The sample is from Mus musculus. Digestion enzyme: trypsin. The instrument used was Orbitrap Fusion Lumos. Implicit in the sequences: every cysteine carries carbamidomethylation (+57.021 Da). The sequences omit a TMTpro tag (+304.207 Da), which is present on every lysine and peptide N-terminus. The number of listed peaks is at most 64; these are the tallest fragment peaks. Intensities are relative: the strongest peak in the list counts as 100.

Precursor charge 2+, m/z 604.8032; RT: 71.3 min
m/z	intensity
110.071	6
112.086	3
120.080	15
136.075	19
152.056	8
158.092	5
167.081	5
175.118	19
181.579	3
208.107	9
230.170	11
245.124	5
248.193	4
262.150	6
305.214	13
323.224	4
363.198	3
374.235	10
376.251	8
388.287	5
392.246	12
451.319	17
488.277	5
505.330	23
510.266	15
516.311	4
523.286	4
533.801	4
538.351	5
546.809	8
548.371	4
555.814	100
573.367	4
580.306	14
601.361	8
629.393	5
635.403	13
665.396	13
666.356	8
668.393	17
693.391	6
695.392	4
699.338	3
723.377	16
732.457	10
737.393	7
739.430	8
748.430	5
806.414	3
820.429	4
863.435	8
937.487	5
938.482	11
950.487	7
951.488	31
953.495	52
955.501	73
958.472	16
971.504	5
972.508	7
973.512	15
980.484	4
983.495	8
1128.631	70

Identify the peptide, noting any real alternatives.
#1 S[Phospho]NLFTSR: fairly high
#2 S[Phospho]NIFTSR: very low
I/L variants: identical fragment masses.

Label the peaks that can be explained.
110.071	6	unassigned
112.086	3	immonium R-NH3
120.080	15	immonium F
136.075	19	unassigned
152.056	8	unassigned
158.092	5	y1-NH3+
167.081	5	unassigned
175.118	19	y1+
181.579	3	unassigned
208.107	9	unassigned
230.170	11	unassigned
245.124	5	y2-NH3+
248.193	4	unassigned
262.150	6	y2+
305.214	13	intact tag
323.224	4	unassigned
363.198	3	y3+
374.235	10	unassigned
376.251	8	unassigned
388.287	5	unassigned
392.246	12	unassigned
451.319	17	unassigned
488.277	5	b2-H3PO4+
505.330	23	unassigned
510.266	15	y4+
516.311	4	unassigned
523.286	4	unassigned
533.801	4	unassigned
538.351	5	unassigned
546.809	8	unassigned
548.371	4	unassigned
555.814	100	parent-H3PO4++
573.367	4	unassigned
580.306	14	unassigned
601.361	8	b3-H3PO4+
629.393	5	unassigned
635.403	13	unassigned
665.396	13	unassigned
666.356	8	unassigned
668.393	17	unassigned
693.391	6	unassigned
695.392	4	unassigned
699.338	3	b3+
723.377	16	unassigned
732.457	10	unassigned
737.393	7	y6+
739.430	8	unassigned
748.430	5	b4-H3PO4+
806.414	3	unassigned
820.429	4	unassigned
863.435	8	unassigned
937.487	5	unassigned
938.482	11	unassigned
950.487	7	unassigned
951.488	31	unassigned
953.495	52	unassigned
955.501	73	unassigned
958.472	16	unassigned
971.504	5	unassigned
972.508	7	unassigned
973.512	15	unassigned
980.484	4	unassigned
983.495	8	unassigned
1128.631	70	unassigned